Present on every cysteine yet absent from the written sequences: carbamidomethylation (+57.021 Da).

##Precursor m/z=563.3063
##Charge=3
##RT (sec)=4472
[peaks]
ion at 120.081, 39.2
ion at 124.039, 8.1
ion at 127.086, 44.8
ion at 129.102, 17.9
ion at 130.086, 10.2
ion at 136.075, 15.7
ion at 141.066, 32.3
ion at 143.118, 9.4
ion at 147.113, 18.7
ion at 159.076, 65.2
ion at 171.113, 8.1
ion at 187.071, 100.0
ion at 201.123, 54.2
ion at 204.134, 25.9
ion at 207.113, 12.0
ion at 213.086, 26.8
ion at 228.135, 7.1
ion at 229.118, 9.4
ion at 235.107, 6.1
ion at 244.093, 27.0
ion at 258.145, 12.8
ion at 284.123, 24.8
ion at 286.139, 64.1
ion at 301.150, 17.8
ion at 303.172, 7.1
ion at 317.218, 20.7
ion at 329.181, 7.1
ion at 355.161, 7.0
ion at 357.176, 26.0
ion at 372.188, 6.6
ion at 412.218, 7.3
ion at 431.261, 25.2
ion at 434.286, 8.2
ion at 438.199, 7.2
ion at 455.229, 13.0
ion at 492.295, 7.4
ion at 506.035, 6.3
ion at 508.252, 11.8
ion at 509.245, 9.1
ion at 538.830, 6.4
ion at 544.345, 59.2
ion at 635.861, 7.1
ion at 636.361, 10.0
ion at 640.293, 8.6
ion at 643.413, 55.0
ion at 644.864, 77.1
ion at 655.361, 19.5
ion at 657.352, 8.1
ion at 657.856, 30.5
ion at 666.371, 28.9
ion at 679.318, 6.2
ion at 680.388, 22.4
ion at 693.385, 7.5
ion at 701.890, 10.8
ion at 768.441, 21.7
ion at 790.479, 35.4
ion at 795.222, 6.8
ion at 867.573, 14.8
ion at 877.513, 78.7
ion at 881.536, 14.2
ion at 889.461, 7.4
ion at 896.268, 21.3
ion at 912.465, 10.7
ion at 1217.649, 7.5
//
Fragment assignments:
* 147.113 = y1
* 204.134 = y2
* 317.218 = y3
* 431.261 = y4
* 544.345 = y5
* 643.413 = y6
* 790.479 = y7
* 877.513 = y8
* 666.371 = y12++
* 701.890 = y13++
* 187.071 = b2
* 286.139 = b3
* 357.176 = b4
* 640.293 = b7
* 129.102 = y1-H2O
* 130.086 = y1-NH3
* 1217.649 = y11-NH3
* 657.856 = y12-NH3++
* 159.076 = a2
* 258.145 = a3
* 329.181 = a4
* 143.118 = int VA-CO
* 171.113 = int VA
* 201.123 = int EV-CO
* 207.113 = int SF-CO
* 213.086 = int PD
* 228.135 = int LN
* 229.118 = int EV
* 235.107 = int SF
* 284.123 = int APD
* 355.161 = int APDA
* 120.081 = immonium F
Ranked matches: {"GEVAPDAK[+43.0058]SFVLNLGK": "90%"}
Modified residues: carbamylation on K8
Monoisotopic mass: 1686.8941 Da
Matched intensity: 65%
From protein: Galectin-1 (LGALS1, P09382)
Protein positions: 22-37
Organism: Homo sapiens
Order not shown by the fragments: G1-E2, P5-A7

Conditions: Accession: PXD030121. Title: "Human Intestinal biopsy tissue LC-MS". Biological source: Homo sapiens. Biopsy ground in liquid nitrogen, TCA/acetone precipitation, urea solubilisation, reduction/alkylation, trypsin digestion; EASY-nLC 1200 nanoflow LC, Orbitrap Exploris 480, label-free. Sample conditions: material: colon biopsy tissue; clinical group: severe ulcerative colitis; treatment: none (no infliximab history). Enzyme used for proteolysis: trypsin. Spectra were recorded on Orbitrap Exploris 480 using HCD fragmentation.